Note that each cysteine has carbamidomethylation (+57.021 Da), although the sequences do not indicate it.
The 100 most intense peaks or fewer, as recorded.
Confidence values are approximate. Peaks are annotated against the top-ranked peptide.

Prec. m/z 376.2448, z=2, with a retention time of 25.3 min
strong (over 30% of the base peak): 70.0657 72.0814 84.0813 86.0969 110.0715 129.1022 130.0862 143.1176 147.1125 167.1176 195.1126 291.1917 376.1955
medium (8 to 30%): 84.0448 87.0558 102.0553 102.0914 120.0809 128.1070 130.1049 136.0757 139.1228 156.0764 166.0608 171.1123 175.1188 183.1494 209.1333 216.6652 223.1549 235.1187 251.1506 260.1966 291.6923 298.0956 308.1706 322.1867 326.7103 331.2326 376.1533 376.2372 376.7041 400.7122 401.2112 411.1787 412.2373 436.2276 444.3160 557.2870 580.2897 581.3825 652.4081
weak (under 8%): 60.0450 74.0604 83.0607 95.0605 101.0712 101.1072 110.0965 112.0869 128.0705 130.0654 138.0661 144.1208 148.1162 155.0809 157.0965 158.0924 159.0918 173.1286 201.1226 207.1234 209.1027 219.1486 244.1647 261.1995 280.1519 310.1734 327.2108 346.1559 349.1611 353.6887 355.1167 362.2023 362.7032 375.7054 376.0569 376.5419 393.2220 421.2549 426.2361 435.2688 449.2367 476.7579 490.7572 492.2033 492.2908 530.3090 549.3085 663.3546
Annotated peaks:
  129.1022 y_1-H2O
  84.0813 imm. K-NH3
  72.0814 imm. V
  147.1125 y_1
  110.0715 imm. H
  86.0969 imm. L/I
  143.1176 a_2
  291.1917 y_5 2+
  130.0862 y_1-NH3
  326.7103 y_6 2+
  171.1123 b_2
  322.1867 int. AHL
  260.1966 y_2
  444.3160 y_4
  308.1706 b_3
  130.1049 y_1-H2O M+1
  291.6923 y_5 2+ M+1
  331.2326 y_3
  652.4081 y_6
  492.2908 b_5
  144.1208 a_2 M+1
  327.2108 y_6 2+ M+1
  435.2688 int. HLAL
  393.2220 int. AHLA
  261.1995 y_2 M+1
  101.1072 imm. K
  148.1162 y_1 M+1
  421.2549 b_4
Top hit: VAHLALK
Probability correct: 99%
Also possible: none
Monoisotopic mass: 750.4752 Da
Precursor mass error: -0.2 ppm
Share of listed intensity explained: 50%
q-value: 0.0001
Species: Mus musculus

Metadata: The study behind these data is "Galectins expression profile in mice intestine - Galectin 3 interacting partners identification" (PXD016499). Source organism: Mus musculus. Enzymatic digestion was performed using trypsin. Fragmented using HCD.